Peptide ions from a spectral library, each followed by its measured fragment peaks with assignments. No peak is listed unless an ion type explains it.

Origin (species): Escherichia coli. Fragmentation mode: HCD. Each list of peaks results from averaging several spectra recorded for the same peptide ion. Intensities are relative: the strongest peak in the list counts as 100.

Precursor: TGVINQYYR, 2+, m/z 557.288
84.045 8 imm Q-NH3
86.097 100 imm L/I
131.082 8 a2
136.076 75 imm Y
159.077 34 b2
175.119 25 y1
258.145 35 b3
338.182 7 y2
501.245 11 y3
629.304 12 y4
726.318 6 y5-NH3
743.347 52 y5
856.431 42 y6
Estimated confidence: very high, 99%

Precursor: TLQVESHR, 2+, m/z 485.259
72.081 19 imm V
74.061 6 a1
84.045 16 imm E-H2O
86.097 34 imm L/I
101.071 34 imm Q
102.055 5 imm E
110.072 26 imm H
158.092 3 y1-NH3
175.119 21 y1
187.144 100 a2
215.139 24 b2
225.098 17 internal SH
242.150 6 internal LQ
312.177 4 y2
343.197 7 b3
369.188 20 y6-H2O 2+
369.681 21 y6-NH3 2+
378.192 4 y6 2+
399.210 13 y3
528.250 20 y4
627.320 29 y5
737.365 6 y6-H2O
738.355 10 y6-NH3
755.378 31 y6
Estimated confidence: very high, 99%

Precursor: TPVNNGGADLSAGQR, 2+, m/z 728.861
169.133 43 internal PV-CO
171.113 70 a2
175.119 21 y1
197.128 25 internal PV
199.108 79 b2
214.118 8 internal VN
280.165 23 b3-H2O
298.176 49 b3
311.171 24 internal PVN
360.199 18 y3
395.192 7 b4-NH3
412.219 24 b4
425.214 7 internal PVNN
431.236 19 y4
518.268 38 y5
526.261 11 b5
631.351 56 y6
678.336 9 y14 2+
720.349 8 parent-NH3 2+
746.378 33 y7
817.415 17 y8
874.437 38 y9
931.458 83 y10
1028.472 7 y11-NH3
1045.501 56 y11
1142.518 20 y12-NH3
1159.544 100 y12
1258.612 32 y13
Estimated confidence: very high, 99%

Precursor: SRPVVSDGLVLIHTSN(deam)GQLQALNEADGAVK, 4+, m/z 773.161
101.071 85 imm Q
102.055 19 imm E
110.071 70 imm H
112.087 11 imm R-NH3
129.102 84 y1-H2O
130.086 48 y1-NH3
147.113 100 y1
246.182 19 y2
357.178 17 internal LNE
374.240 40 y4
489.264 19 y5
560.305 40 y6
689.351 20 y7
741.393 27 b7
798.417 35 b8
803.387 54 y8
867.466 26 b17 2+
911.500 41 b9
916.482 34 y9
922.483 21 b18-H2O 2+
931.494 90 b18 2+
987.525 48 y10
1010.567 33 b10
1123.650 29 b11
1208.746 23 a12
1236.743 48 b12
1237.732 19 b12 M+1
Estimated confidence: very high, 99%